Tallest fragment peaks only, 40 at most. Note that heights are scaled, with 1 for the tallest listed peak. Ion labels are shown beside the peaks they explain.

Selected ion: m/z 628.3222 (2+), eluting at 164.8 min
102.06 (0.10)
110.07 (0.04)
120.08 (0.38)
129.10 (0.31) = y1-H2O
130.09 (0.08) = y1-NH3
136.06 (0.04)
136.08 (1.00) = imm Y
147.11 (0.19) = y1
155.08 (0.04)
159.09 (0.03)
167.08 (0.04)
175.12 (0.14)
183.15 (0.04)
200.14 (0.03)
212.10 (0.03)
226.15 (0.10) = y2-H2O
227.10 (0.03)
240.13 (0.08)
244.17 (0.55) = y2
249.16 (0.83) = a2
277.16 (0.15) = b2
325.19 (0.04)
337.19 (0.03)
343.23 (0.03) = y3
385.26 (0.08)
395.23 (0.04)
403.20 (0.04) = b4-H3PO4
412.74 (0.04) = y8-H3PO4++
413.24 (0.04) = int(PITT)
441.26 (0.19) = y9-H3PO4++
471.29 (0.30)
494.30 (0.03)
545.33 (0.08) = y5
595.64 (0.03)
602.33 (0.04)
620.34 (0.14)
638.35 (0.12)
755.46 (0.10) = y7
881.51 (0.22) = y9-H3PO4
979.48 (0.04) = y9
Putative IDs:
#1 YLGS[Phospho]PITTVPK [confident, 99%]
Modified residues: phosphorylation on S4; Elemental formula: C55H91N12O19P; Calculated monoisotopic mass: 1254.6261 Da; Share of listed intensity explained: 68%; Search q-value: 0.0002; Protein's organism: Homo sapiens; Residues whose order the peaks leave open: Y1-L2, G3-S4, P5-I6

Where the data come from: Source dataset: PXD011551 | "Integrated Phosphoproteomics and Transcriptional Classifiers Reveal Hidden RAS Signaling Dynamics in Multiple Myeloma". The sample was sourced from Homo sapiens. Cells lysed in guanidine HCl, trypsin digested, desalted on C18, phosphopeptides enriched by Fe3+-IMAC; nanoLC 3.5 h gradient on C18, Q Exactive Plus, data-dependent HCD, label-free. Conditions of this sample: health: multiple myeloma; strain: AMO-1; extract: phosphopeptide enrichment (Fe3+-IMAC). Digestion enzyme: trypsin. MS instrument: Q Exactive Plus | fragmentation: HCD.